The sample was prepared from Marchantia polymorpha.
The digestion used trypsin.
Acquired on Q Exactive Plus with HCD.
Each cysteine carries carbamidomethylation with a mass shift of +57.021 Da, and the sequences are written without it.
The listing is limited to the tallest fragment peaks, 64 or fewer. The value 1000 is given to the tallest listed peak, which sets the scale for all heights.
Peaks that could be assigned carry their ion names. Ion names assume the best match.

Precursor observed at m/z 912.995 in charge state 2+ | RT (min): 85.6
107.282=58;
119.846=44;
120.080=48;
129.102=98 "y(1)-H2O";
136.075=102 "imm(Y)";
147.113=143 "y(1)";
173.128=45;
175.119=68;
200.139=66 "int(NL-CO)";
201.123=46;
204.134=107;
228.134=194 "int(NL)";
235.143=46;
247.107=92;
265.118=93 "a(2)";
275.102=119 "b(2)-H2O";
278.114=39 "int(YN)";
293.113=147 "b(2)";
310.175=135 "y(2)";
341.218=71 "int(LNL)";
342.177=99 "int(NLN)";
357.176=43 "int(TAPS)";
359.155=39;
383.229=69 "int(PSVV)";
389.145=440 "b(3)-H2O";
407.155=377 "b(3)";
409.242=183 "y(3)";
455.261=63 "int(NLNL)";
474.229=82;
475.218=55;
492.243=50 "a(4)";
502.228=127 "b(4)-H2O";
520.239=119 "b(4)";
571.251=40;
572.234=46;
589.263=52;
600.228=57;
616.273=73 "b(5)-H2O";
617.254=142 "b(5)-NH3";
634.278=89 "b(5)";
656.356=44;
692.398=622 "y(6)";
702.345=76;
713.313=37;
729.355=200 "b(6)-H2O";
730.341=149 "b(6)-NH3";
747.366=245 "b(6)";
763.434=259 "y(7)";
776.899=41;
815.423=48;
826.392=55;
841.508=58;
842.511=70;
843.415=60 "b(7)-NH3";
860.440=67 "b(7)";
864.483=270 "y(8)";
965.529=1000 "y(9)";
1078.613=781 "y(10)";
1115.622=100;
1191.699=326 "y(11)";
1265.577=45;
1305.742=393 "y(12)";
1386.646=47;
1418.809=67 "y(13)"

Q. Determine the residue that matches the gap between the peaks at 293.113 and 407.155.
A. A difference of 114.042 is observed; it matches asparagine (N), residue mass 114.043.

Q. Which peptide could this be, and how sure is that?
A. EYNLNLITTAPSVVYK - 99%